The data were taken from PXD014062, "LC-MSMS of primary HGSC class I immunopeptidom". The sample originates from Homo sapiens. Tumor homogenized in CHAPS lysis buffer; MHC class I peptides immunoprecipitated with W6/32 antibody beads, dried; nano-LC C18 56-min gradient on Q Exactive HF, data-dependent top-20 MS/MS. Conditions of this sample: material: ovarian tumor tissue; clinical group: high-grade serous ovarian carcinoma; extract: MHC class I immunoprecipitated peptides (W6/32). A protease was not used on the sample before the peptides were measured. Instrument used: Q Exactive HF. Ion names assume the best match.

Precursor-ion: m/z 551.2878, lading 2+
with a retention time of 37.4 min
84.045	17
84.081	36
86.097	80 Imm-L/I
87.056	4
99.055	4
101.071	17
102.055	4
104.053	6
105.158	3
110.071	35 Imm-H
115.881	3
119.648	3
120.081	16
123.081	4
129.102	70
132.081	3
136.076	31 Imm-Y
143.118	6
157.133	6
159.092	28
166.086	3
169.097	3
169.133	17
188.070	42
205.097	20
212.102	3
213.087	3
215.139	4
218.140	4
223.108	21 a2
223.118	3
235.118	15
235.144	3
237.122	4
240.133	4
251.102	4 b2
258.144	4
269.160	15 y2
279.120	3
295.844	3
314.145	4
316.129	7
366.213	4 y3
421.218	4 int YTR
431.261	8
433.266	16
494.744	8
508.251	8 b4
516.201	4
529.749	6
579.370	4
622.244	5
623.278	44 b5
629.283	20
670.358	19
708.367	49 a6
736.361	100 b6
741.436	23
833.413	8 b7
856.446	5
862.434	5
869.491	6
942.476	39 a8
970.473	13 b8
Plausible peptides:
#1 SYTRDLPHI (secure, 99%)
Mods: none; Monoisotopic mass: 1100.5615 Da; Error: -0.4 ppm; Matched intensity: 47%; Cleavages seen: 6 of 8; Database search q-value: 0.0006; Protein: Matrilysin (MMP7, P09237); Protein positions: 115-123; Taxon: Homo sapiens; Neutral mass: 1100.561 Da; Order not fixed by the main ion series: S1-Y2, T3-R4